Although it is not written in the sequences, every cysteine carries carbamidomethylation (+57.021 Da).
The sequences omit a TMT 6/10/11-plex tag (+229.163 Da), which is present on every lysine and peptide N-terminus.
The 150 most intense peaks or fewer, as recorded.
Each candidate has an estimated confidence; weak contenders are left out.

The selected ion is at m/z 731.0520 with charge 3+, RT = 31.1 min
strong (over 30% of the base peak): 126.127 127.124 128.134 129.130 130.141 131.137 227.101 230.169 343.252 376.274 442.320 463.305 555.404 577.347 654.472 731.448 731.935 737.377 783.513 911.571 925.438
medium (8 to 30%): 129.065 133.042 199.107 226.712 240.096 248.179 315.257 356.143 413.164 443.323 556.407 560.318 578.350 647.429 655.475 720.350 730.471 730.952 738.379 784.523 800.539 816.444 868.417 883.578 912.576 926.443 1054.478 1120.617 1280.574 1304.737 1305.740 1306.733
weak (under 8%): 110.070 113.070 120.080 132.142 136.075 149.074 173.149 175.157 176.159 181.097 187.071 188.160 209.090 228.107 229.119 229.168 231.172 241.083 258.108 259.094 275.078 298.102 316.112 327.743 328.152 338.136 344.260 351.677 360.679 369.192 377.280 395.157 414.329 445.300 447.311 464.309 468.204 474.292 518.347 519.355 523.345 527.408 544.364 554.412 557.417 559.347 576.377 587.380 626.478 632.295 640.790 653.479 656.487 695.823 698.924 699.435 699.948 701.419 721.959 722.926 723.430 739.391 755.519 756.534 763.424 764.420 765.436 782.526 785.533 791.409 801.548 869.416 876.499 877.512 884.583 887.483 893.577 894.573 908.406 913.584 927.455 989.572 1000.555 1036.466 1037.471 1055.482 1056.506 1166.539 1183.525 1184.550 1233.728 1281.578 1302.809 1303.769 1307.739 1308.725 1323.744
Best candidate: LVLVEQPEEGMCNSK
Match probability: 99%
Modifications: only the fixed ones; Chemical formula: C88[13C]8H161N21[15N]2O30S2; Calculated mass: 2190.1430 Da; Share of listed intensity explained: 76%; Bond coverage: 14 of 14; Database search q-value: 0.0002; Neutral mass: 2190.134 Da; Residues whose order the peaks leave open: none
Ion assignments: 555.40 b3 | 654.47 b4 | 130.14 reporter ion | 129.13 reporter ion | 131.14 reporter ion | 783.51 b5 | 230.17 cleaved tag | 911.57 b6 | 737.38 y4 | 126.13 reporter ion | 127.12 reporter ion | 128.13 reporter ion | 442.32 b2 | 463.31 y2 | 577.35 y3 | 376.27 y1 | 227.10 int PE | 343.25 b1 | 925.44 y6 | 199.11 int PE-28 | 912.58 b6 M+1 | 356.14 int PEE | 655.48 b4 M+1 | 556.41 b3 M+1 | 784.52 b5 M+1 | 133.04 imm C(cam) | 1054.48 y7 | 315.26 a1 | 738.38 y4 M+1 | 883.58 a6 | 413.16 int PEEG | 720.35 y4-17 | 868.42 y5 | 1280.57 y9 | 926.44 y6 M+1 | 240.10 int EQ-18 | 578.35 y3 M+1 | 443.32 b2 M+1 | 560.32 y3-17 | 755.52 a5 | 626.48 a4 | 464.31 y2 M+1 | 377.28 y1 M+1 | 360.68 y4-17^2+ | 1055.48 y7 M+1 | 1281.58 y9 M+1 | 414.33 a2 | 1037.47 y7-18 M+1 | 640.79 y9^2+ | 258.11 int EQ | 1036.47 y7-18 | 1183.53 y8 | 869.42 y5 M+1 | 527.41 a3 | 231.17 cleaved tag M+1 | 908.41 y6-17 | 209.09 int PE-18 | 275.08 int CN | 913.58 b6 M+2 | 316.11 int EEG | 369.19 y4^2+ | 298.10 int EEG-18 | 884.58 a6 M+1 | 338.14 int PEE-18 | 259.09 int EE | 229.12 int VE | 241.08 int EE-18 | 785.53 b5 M+2 | 445.30 y2-18 | 228.11 int PE M+1 | 927.46 y6 M+2 | 187.07 int EG | 344.26 b1 M+1 | 557.42 b3 M+2 | 739.39 y4 M+2 | 756.53 a5 M+1 | 132.14 reporter ion M+1 | 656.49 b4 M+2
Likely also present: LMLNDAISK/2 at m/z 731.94, with 474.29 b2 | 587.38 b3 | 647.43 y4 | 701.42 b4 | 816.44 b5 | 876.50 y6 | 887.48 b6 | 989.57 y7 | 1000.56 b7 | 1120.62 y8

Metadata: Sample from Arabidopsis thaliana. The study compares the proteome response to endoplasmic reticulum stress, induced by tunicamycin, in seedlings of two Arabidopsis ecotypes (Col and Ler) differing in stress sensitivity, with a bzip28 bzip60 double mutant in the Col background as a further control. Untreated and treated seedlings were analysed in three biological replicates using TMT isobaric labelling, so each run holds a mix of conditions. Whole 9-day-old seedlings treated 12 h with 5 µg/mL tunicamycin or untreated; urea lysis, TCA precipitation, trypsin digestion, TMT labelling, high-pH reverse-phase fractionation, nanoLC-MS/MS on Q Exactive Plus. Experimental condition: material: whole seedlings. Digestion was done with trypsin. Fragment ions were generated by HCD.